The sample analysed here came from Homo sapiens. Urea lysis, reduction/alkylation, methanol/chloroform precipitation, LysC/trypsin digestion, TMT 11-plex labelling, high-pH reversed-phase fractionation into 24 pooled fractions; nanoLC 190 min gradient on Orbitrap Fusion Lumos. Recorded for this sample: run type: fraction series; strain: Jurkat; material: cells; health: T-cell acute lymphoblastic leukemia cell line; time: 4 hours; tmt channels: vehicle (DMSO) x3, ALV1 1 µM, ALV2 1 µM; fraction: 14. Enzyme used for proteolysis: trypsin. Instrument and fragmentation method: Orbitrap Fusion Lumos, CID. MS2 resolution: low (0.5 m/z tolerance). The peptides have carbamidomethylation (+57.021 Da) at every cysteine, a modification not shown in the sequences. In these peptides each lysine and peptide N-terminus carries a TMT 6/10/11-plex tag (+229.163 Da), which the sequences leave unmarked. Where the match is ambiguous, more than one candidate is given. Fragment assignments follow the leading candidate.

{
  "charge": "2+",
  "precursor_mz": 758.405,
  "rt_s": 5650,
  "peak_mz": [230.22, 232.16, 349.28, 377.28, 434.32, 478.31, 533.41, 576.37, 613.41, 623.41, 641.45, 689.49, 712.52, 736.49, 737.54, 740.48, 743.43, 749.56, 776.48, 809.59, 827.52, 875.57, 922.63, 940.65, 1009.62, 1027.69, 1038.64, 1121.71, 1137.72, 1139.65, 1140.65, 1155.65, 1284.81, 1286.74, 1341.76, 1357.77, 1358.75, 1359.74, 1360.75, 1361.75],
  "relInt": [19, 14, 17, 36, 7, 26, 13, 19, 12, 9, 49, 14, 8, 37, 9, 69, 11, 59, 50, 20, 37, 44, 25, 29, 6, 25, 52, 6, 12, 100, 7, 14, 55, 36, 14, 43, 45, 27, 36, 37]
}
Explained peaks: 232.16 [y2 +GR] | 576.37 [y5 +SQE] | 689.49 [y6 +L] | 776.48 [y7 +S] | 875.57 [y8 +V] | 1038.64 [y9 +Y] | 1139.65 [y10 +T] | 377.28 [b1 +F] | 478.31 [b2 +T] | 641.45 [b3 +Y] | 740.48 [b4 +V] | 827.52 [b5 +S] | 940.65 [b6 +L] | 1027.69 [b7 +S] | 1155.65 [b8 +Q] | 1284.81 [b9 +E] | 1341.76 [b10 +G] | 1121.71 [y10-H2O] | 623.41 [b3-H2O] | 809.59 [b5-H2O] | 922.63 [b6-H2O] | 1009.62 [b7-H2O] | 1137.72 [b8-H2O] | 349.28 [a1] | 613.41 [a3] | 712.52 [a4] | 749.56 [p-H2O²⁺] | 1140.65 [y10 iso1]
Peptide matches:
1. FTYVSLSQEGR	99%
Elemental formula: C65[13C]4H107N16[15N]O21
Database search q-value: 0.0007
Precursor neutral mass: 1514.795 Da
Termini: one end was not made by the enzyme
Stretches of unproven order: none